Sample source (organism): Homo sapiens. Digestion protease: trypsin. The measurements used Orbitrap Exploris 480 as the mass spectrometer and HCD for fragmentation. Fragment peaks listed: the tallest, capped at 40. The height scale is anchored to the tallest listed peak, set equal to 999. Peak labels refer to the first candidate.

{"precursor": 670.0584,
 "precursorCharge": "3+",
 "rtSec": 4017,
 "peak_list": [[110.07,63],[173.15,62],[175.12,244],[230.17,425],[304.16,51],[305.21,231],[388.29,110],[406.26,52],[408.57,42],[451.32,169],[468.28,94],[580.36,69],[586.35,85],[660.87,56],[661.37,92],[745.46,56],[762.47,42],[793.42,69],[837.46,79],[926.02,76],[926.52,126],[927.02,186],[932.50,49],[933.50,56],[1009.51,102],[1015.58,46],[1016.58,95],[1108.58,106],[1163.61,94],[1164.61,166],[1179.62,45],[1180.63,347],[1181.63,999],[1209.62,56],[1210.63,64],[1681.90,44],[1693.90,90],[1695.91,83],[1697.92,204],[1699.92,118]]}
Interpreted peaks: y1 +K[+304.2071] = 451.32, y2 +E = 580.36, y4 +QE = 837.46, y6 +GD = 1009.51, y7 +V = 1108.58, b1 +[+304.2071]-Y = 468.28, b5++ = 586.35, intact tag = 305.21
Ranking:
- [+304.2071]-YK[+304.2071]VGDQEEK[+304.2071] (fairly confident)
PTMs: a TMTpro tag on the N-terminus, a TMTpro tag on K2 and a TMTpro tag on K9 | Formula: C71[13C]21H149N15[15N]6O27 | Theoretical neutral mass: 2007.1458 Da | Error: +3.7 ppm | Protein match: Protein arginine N-methyltransferase 6 (PRMT6, Q96LA8) | Position in protein: 359-367 | Species: Homo sapiens | Order not fixed by the main ion series: G4-D5, Q6-E7